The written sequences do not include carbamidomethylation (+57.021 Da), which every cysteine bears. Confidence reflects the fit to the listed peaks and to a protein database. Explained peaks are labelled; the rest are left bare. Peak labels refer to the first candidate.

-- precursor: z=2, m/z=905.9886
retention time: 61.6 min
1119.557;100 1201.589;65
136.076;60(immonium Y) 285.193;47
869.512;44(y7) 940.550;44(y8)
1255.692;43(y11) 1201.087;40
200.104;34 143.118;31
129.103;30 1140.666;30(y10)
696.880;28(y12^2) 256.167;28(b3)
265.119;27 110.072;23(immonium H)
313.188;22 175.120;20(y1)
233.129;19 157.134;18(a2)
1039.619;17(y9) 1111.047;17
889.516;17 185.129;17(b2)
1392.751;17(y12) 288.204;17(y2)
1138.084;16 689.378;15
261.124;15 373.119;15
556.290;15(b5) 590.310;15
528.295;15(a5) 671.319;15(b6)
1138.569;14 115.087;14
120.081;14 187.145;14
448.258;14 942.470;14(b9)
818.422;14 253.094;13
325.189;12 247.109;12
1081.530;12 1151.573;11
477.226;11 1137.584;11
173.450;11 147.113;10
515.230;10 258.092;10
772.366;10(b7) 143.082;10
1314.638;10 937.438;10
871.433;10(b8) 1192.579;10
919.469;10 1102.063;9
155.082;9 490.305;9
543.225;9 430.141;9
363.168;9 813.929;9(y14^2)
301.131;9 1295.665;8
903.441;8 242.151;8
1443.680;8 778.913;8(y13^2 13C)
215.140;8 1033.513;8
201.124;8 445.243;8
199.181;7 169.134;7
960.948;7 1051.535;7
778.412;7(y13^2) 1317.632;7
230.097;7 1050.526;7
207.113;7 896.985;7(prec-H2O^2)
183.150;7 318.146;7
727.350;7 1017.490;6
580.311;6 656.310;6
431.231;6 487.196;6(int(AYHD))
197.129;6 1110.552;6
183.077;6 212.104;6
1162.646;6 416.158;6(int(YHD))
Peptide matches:
* AIAYHDTVAPLLEEIR (prob. 0.99)
Elemental formula: C82H131N21O25
Calculated monoisotopic mass: 1809.9625 Da
Mass error: +0.1 ppm
Explained intensity: 34%
Backbone bonds with an ion: 10 of 15
Precursor neutral mass: 1809.963 Da

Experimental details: The sample: organism: mouse cecal microbiota; treatment: 100% U-13C glucose labelling; medium: deoxygenated M9 medium with 0.3 g/L sodium thioglycolate; setting: anaerobic incubation. Digested with trypsin. Mass spectrometer Orbitrap Fusion Lumos, fragmentation HCD.